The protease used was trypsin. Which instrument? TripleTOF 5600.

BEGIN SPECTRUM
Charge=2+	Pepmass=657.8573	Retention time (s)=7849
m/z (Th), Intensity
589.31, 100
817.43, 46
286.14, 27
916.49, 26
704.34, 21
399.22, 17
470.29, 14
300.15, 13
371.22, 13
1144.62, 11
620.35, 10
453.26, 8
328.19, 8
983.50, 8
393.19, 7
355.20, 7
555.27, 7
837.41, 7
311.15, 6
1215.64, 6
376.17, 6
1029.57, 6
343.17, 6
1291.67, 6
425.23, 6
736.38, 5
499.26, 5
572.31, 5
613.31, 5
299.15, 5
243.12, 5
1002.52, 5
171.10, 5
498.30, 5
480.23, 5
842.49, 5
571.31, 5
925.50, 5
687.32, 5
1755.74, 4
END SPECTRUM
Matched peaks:
393.19: y3
589.31: y5
704.34: y6
817.43: y7
916.49: y8
1029.57: y9
1144.62: y10
1215.64: y11
286.14: b3
399.22: b4
498.30: b5
571.31: y5-H2O
687.32: y6-NH3
300.15: internal-ADL
Match: VADLVLDPVSMR 99%
Mass error: -1.0 ppm
Matched intensity: 63%
Cleavages seen: 8 of 11